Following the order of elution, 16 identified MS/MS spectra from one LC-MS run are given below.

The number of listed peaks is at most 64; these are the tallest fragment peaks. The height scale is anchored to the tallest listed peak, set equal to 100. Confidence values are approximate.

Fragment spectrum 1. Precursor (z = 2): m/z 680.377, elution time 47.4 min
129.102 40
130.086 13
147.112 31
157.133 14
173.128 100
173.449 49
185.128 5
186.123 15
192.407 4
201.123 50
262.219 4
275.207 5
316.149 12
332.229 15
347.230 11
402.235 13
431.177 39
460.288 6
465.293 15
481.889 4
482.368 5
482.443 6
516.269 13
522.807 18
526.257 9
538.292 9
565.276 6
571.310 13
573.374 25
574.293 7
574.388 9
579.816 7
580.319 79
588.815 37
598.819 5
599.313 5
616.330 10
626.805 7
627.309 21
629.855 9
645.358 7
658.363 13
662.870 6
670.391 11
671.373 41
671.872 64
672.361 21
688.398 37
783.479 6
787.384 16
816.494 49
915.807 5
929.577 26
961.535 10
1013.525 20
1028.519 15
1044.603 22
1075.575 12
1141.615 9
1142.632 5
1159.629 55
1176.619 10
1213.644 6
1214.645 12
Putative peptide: TVDDLKDLQGKK [secure]
Interpreted peaks:
ion	m/z
y1-H2O	129.102
y1-NH3	130.086
y1	147.112
a2	173.128
internal GK	186.123
b2	201.123
y2	275.207
b3	316.149
y3	332.229
b4	431.177
y4	460.288
y8 2+	465.293
y9 2+	522.807
b5-H2O	526.257
y10-H2O 2+	571.310
y5	573.374
y10 2+	580.319
y11 2+	629.855
y6-H2O	670.391
parent-H2O 2+	671.373
parent-NH3 2+	671.872
b6	672.361
y6	688.398
b7	787.384
y7	816.494
y8	929.577
b9	1028.519
y9	1044.603
y10-H2O	1141.615
y10	1159.629
b11	1213.644

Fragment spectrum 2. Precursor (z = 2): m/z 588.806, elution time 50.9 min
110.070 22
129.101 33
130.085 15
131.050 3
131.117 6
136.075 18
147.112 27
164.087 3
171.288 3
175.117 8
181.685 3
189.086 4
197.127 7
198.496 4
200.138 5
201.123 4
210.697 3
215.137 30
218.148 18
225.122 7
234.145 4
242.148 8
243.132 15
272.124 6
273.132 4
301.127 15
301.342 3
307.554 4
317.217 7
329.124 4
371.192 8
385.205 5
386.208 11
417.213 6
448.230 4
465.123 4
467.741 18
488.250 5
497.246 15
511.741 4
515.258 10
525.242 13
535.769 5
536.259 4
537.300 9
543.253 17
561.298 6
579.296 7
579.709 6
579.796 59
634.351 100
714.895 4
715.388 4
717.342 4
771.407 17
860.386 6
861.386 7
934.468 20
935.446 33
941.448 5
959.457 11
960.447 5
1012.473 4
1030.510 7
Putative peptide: EIYHPGYVAK [secure]
Interpreted peaks:
ion	m/z
Imm-H	110.070
y1-H2O	129.101
y1-NH3	130.085
Imm-Y	136.075
y1	147.112
y2-H2O	200.138
y2-NH3	201.123
a2	215.137
y2	218.148
b2-H2O	225.122
b2	243.132
internal YH-CO	273.132
internal YH	301.127
y3	317.217
y7 2+	386.208
internal PGYV	417.213
y8 2+	467.741
internal PGYVA	488.250
a4	515.258
b4-H2O	525.242
y5	537.300
b4	543.253
parent-H2O 2+	579.796
y6	634.351
y7	771.407
b7	860.386
b7 iso1	861.386
y8	934.468
b8-H2O	941.448
b8	959.457
b9-H2O	1012.473

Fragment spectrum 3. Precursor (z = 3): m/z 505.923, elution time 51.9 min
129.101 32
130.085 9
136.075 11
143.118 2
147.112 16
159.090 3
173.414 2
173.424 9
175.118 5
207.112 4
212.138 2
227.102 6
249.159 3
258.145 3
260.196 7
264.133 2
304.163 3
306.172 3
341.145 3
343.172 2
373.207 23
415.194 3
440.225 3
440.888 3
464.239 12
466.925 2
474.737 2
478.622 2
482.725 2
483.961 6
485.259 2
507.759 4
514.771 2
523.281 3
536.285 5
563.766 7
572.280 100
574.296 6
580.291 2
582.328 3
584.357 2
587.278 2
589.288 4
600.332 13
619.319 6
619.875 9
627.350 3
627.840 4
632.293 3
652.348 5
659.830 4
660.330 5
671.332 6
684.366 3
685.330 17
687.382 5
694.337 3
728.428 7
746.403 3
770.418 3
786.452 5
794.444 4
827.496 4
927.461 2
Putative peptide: REENRVPFDPEK [probable]
Interpreted peaks:
ion	m/z
y1-H2O	129.101
y1-NH3	130.085
y1	147.112
internal PE	227.102
y2-H2O	258.145
b5 2+	343.172
y3	373.207
b3	415.194
y8-H2O 2+	485.259
b8 2+	514.771
b9-NH3 2+	563.766
b9 2+	572.280
b5	685.330

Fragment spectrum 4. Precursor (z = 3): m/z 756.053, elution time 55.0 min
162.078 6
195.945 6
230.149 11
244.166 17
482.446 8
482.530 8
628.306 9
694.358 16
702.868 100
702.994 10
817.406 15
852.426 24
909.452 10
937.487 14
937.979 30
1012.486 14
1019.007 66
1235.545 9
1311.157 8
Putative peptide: TKYGLAPSHEGLPQREEEPK [probable]
Interpreted peaks:
ion	m/z
b2	230.149
y2	244.166
y15 2+	852.426
y17 2+	937.487
y8	1012.486
y18 2+	1019.007

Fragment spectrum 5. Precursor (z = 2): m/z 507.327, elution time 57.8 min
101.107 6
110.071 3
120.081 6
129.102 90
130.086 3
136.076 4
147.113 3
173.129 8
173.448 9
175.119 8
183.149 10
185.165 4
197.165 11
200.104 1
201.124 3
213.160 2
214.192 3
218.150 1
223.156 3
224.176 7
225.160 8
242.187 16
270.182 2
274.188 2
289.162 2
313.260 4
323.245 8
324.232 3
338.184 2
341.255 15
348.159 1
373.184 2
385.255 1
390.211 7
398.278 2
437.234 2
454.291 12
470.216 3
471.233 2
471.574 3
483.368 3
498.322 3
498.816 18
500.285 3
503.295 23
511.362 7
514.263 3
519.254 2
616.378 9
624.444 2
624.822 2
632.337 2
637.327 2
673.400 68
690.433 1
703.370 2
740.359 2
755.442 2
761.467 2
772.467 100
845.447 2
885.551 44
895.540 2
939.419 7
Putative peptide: KLVGIITNR [secure]
Interpreted peaks:
ion	m/z
a1	101.107
y1	175.119
internal LV-CO	185.165
internal LV	213.160
a2	214.192
b2-H2O	224.176
b2-NH3	225.160
b2	242.187
internal LVG	270.182
y2	289.162
a3	313.260
b3-H2O	323.245
b3-NH3	324.232
b3	341.255
y3-NH3	373.184
y3	390.211
b4	398.278
a5	483.368
parent-H2O 2+	498.322
parent-NH3 2+	498.816
y4	503.295
b5	511.362
y5	616.378
b6	624.444
y6	673.400
y7-NH3	755.442
y7	772.467
y8	885.551

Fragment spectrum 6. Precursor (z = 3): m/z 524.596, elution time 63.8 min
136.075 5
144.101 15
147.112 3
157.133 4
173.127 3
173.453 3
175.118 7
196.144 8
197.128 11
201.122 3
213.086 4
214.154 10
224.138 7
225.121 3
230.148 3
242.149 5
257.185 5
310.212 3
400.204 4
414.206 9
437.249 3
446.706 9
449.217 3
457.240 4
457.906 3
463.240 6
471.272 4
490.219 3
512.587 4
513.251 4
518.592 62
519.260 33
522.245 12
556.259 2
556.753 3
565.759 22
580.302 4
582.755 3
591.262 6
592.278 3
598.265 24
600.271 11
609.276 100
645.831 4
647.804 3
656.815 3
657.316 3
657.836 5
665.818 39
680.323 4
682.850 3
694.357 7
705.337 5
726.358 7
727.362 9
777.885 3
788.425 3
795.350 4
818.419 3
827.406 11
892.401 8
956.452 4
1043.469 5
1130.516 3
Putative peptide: QLISSSETKC[+58.0055]VYR [probable]
Interpreted peaks:
ion	m/z
Imm-Y	136.075
internal IS-CO	173.127
y1	175.118
internal IS	201.122
a2	214.154
b2-H2O	224.138
b2-NH3	225.121
internal TK	230.148
b2	242.149
y6 2+	414.206
y3	437.249
parent-H2O 3+	518.592
y8 2+	522.245
y9-H2O 2+	556.753
y9 2+	565.759
y4	598.265
y10-H2O 2+	600.271
y10 2+	609.276
y11-H2O 2+	656.815
y11-H2O 2+ iso1	657.316
y11 2+	665.818
y5	726.358
b7-H2O	727.362
y6	827.406
y7	956.452
y9	1130.516

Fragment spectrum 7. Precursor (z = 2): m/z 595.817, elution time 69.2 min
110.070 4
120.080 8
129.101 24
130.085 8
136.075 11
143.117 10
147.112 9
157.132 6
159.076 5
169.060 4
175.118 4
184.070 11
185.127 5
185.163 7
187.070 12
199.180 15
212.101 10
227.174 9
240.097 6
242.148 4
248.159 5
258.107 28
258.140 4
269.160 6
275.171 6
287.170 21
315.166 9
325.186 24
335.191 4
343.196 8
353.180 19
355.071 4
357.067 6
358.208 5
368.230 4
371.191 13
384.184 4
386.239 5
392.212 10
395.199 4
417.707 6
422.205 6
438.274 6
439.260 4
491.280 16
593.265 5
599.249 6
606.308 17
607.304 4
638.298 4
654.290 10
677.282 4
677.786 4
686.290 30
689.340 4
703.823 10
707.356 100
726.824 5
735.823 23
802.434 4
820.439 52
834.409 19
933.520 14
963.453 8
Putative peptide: EGALITDVGSTK [secure]
Interpreted peaks:
ion	m/z
y1-H2O	129.101
y1-NH3	130.085
y1	147.112
internal AL-CO	157.132
a2	159.076
b2-H2O	169.060
internal AL	185.127
b2	187.070
internal LI-CO	199.180
internal LI	227.174
b3-H2O	240.097
internal GAL	242.148
y2	248.159
b3	258.107
y3	335.191
a4	343.196
b4-H2O	353.180
b4	371.191
y4	392.212
y5	491.280
y6	606.308
y7-H2O	689.340
y7	707.356
y8-H2O	802.434
y8	820.439
y9	933.520

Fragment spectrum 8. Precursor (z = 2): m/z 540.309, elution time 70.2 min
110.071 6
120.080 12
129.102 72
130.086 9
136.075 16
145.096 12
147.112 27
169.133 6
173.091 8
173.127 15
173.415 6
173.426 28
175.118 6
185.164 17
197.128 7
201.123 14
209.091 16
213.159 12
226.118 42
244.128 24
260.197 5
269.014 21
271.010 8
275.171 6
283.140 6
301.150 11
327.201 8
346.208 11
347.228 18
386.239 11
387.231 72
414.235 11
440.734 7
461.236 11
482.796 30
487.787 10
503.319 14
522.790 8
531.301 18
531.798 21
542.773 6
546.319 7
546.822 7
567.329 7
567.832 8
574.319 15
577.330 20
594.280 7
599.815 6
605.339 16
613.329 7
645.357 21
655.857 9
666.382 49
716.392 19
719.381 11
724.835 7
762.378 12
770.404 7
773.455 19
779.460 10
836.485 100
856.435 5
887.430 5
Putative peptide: DKGIYGVSLK [secure]
Interpreted peaks:
ion	m/z
y1-H2O	129.102
y1-NH3	130.086
Imm-Y	136.075
y1	147.112
b2-H2O	226.118
b2	244.128
y2	260.197
b3-H2O	283.140
b3	301.150
y3	347.228
a4	386.239
b4	414.235
y9 2+	482.796
y5	503.319
parent-H2O 2+	531.301
parent-NH3 2+	531.798
y6	666.382
y7	779.460
y8	836.485

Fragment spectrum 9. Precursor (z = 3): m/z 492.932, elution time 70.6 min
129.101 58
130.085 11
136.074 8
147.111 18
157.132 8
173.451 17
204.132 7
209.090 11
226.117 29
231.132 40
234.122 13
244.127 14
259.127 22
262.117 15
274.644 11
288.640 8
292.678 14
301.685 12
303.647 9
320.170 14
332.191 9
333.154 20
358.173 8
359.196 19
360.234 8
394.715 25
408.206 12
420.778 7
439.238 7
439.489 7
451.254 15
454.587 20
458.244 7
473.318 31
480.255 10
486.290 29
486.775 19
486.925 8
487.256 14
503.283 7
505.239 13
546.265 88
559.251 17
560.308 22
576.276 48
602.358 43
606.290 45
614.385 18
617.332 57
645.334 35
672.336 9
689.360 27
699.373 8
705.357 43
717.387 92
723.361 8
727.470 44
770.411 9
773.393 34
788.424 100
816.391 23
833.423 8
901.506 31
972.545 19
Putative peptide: DKNFALADEIRGK [secure]
Interpreted peaks:
ion	m/z
y1-H2O	129.101
y1-NH3	130.085
y1	147.111
y2	204.132
b2-H2O	226.117
internal NF-CO	234.122
b2	244.127
internal NF	262.117
b5 2+	288.640
y5-H2O 2+	292.678
y5 2+	301.685
internal NFA	333.154
b3	358.173
y6 2+	359.196
y3	360.234
y7 2+	394.715
y8 2+	451.254
y12 3+	454.587
y4	473.318
y9 2+	486.775
parent-H2O 3+	486.925
parent-NH3 3+	487.256
b4	505.239
b5-NH3	559.251
y10 2+	560.308
b5	576.276
y5	602.358
y11 2+	617.332
b6-NH3	672.336
b6	689.360
y6-H2O	699.373
y6	717.387
y7-H2O	770.411
y7	788.424
y8	901.506
y9	972.545

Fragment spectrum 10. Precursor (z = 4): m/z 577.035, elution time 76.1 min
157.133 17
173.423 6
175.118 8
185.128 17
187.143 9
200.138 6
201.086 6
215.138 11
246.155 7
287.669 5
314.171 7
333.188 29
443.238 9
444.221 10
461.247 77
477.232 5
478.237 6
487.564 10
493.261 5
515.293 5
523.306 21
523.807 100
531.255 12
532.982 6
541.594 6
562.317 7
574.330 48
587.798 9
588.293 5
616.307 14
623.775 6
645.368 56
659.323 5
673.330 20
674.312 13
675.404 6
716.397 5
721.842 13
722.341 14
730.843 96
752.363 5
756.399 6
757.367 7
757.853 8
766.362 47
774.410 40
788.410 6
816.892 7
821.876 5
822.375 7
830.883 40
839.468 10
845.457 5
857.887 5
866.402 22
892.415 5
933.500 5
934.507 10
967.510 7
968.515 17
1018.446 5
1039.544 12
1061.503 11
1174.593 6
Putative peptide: ITLDAHHSGELGNDAEALQSAR [secure]
Interpreted peaks:
ion	m/z
internal AL-CO	157.133
y1	175.118
internal AL	185.128
a2	187.143
internal AE	201.086
b2	215.138
y2	246.155
y5 2+	287.669
internal EAL	314.171
y3	333.188
y4-H2O	443.238
y4-NH3	444.221
y4	461.247
b14 3+	487.564
b10 2+	531.255
y5	574.330
b11 2+	587.798
b12 2+	616.307
y6	645.368
b13 2+	673.330
b14-H2O 2+	721.842
b14-H2O 2+ iso1	722.341
b14 2+	730.843
y7-H2O	756.399
b15-NH3 2+	757.853
b15 2+	766.362
y7	774.410
b7	788.410
b16-H2O 2+	821.876
b16-NH3 2+	822.375
b16 2+	830.883
y8	845.457
b17-NH3 2+	857.887
b17 2+	866.402
b10	1061.503
b11	1174.593

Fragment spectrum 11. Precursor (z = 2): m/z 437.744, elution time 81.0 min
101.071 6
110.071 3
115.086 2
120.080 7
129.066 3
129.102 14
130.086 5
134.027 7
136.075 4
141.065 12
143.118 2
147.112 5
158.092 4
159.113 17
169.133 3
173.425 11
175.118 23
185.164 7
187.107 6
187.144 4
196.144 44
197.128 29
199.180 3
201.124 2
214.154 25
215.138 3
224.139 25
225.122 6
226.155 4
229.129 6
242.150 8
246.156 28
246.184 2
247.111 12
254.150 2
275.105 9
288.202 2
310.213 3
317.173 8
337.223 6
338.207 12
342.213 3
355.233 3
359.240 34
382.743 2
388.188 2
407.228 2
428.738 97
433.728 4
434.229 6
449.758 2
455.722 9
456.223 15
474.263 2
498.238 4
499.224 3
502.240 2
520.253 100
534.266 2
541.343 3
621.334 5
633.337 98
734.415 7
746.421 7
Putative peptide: QLLC[+58.0055]IAR [probable]
Interpreted peaks:
ion	m/z
a1	101.071
y1-NH3	158.092
y1	175.118
a2	214.154
b2-H2O	224.139
b2-NH3	225.122
y2-NH3	229.129
b2	242.150
y2	246.156
internal LC[+58.0055]-CO	247.111
internal LC[+58.0055]	275.105
y5 2+	317.173
b3-H2O	337.223
b3-NH3	338.207
y3-NH3	342.213
b3	355.233
y3	359.240
internal LLC[+58.0055]	388.188
parent-H2O 2+	428.738
b4-H2O	498.238
b4-NH3	499.224
y4-H2O	502.240
y4	520.253
y5	633.337
y6	746.421

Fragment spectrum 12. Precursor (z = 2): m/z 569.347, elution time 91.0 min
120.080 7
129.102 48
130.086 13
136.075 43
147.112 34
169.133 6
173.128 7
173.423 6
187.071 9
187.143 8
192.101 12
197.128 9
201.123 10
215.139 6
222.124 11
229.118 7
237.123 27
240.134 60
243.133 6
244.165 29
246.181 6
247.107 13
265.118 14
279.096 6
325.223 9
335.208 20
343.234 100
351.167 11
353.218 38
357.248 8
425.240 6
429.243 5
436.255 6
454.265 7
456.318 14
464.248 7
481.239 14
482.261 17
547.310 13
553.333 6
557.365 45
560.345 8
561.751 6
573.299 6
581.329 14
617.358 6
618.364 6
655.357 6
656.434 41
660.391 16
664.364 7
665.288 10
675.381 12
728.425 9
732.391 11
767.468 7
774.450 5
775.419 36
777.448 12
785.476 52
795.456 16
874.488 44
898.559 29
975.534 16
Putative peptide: (-17.03)-QKIEVTIPVK [secure]
Interpreted peaks:
ion	m/z
y1-H2O	129.102
y1-NH3	130.086
y1	147.112
internal PV-CO	169.133
internal VT-CO	173.128
internal TI-CO	187.143
internal PV	197.128
internal VT	201.123
internal TI	215.139
b2-H2O	222.124
internal EV	229.118
b2	240.134
internal IE	243.133
y2	246.181
a3	325.223
b3-H2O	335.208
y3	343.234
b3	353.218
a4	454.265
y4	456.318
b4-H2O	464.248
b4	482.261
a5	553.333
y5	557.365
parent-H2O 2+	560.345
b5	581.329
y6	656.434
b6-H2O	664.364
y7-H2O	767.468
b7-H2O	777.448
y7	785.476
b7	795.456
y8	898.559

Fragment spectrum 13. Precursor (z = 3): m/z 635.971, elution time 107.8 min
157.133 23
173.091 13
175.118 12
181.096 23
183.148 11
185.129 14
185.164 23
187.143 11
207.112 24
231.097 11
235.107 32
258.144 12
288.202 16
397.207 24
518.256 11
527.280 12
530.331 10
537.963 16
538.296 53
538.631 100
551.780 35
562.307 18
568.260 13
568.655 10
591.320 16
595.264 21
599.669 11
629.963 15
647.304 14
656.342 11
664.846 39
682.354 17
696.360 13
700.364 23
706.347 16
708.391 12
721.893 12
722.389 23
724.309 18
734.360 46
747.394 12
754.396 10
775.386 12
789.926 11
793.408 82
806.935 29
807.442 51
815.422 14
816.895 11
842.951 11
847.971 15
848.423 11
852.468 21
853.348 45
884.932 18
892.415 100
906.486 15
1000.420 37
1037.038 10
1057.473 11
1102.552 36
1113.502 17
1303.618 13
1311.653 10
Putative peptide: HGDWVEEFLPKYEEK [secure]
Interpreted peaks:
ion	m/z
y2-H2O	258.144
y6 2+	397.207
y8 2+	527.280
y4	568.260
b5	595.264
parent-H2O 3+	629.963
internal PKYEE	647.304
y5	696.360
b6	724.309
y6-H2O	775.386
y6	793.408
b7	853.348
y14 2+	884.932
y7	906.486
b8	1000.420
b9	1113.502
y10	1311.653

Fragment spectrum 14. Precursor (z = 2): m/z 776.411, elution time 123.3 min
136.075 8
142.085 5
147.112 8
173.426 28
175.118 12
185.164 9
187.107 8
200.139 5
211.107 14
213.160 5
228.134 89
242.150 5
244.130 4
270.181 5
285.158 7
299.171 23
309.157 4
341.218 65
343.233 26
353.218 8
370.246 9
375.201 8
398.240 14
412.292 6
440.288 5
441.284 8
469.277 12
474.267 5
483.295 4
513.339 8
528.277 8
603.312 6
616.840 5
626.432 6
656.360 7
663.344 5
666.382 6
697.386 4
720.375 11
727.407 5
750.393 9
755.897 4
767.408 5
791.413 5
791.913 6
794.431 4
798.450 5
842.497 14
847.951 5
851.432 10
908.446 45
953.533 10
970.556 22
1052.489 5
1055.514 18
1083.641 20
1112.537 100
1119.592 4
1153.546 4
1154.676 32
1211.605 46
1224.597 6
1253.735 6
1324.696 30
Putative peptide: VQLVGFGTFEVAER [secure]
Interpreted peaks:
ion	m/z
y1	175.118
internal LV-CO	185.164
a2	200.139
b2-NH3	211.107
internal LV	213.160
b2	228.134
internal QL	242.150
internal LVG	270.181
b3	341.218
y3	375.201
internal QLVG	398.240
a4	412.292
b4	440.288
y4	474.267
y5	603.312
y6	750.393
parent-H2O 2+	767.408
y7	851.432
y8	908.446
y9	1055.514
y10	1112.537
y11	1211.605
y12	1324.696

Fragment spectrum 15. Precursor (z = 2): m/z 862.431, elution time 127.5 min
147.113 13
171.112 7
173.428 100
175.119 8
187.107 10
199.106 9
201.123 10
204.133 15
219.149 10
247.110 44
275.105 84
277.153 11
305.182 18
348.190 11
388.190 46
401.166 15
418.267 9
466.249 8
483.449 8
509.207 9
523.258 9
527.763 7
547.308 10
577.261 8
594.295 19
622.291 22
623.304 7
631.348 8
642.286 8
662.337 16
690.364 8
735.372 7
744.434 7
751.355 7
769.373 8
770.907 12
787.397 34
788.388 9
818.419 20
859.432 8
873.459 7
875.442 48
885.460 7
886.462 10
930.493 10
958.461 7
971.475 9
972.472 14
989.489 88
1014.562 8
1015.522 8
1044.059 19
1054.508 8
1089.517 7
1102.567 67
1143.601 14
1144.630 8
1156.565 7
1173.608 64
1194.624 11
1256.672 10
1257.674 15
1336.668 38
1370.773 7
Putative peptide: C[+58.0055]LLYAINGGVDEITGK [probable]
Interpreted peaks:
ion	m/z
y1	147.113
y2-NH3	187.107
y2	204.133
a2	247.110
b2	275.105
internal LY	277.153
y3	305.182
internal LYA	348.190
b3	388.190
internal GVDE	401.166
y4	418.267
y5	547.308
a5	594.295
b5	622.291
y6	662.337
b6	735.372
y8	818.419
y9	875.442
y10-H2O	971.475
y10-NH3	972.472
y10	989.489
y11	1102.567
y12	1173.608
y13	1336.668

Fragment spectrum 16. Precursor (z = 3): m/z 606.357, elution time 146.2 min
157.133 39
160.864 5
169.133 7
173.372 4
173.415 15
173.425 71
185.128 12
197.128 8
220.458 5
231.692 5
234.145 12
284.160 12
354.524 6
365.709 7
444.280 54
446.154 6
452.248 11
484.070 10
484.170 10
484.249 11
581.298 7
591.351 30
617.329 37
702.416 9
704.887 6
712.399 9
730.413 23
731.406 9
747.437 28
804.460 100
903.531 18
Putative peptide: AIPVSSVFLVGGVFPISK [probable]
Interpreted peaks:
ion	m/z
a2	157.133
internal PV-CO	169.133
b2	185.128
internal PV	197.128
y2	234.145
internal PVS	284.160
y7-NH3 2+	365.709
y4	444.280
y5	591.351
internal PVSSVF	617.329
y7-NH3	730.413
y7	747.437
y8	804.460
y9	903.531

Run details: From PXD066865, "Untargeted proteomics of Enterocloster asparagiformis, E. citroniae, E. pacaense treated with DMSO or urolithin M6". Sample details: material: cell lysate; treatment: vehicle (DMSO); time: 4 h. The proteins had been digested by trypsin. Instrument for these spectra: Orbitrap Fusion.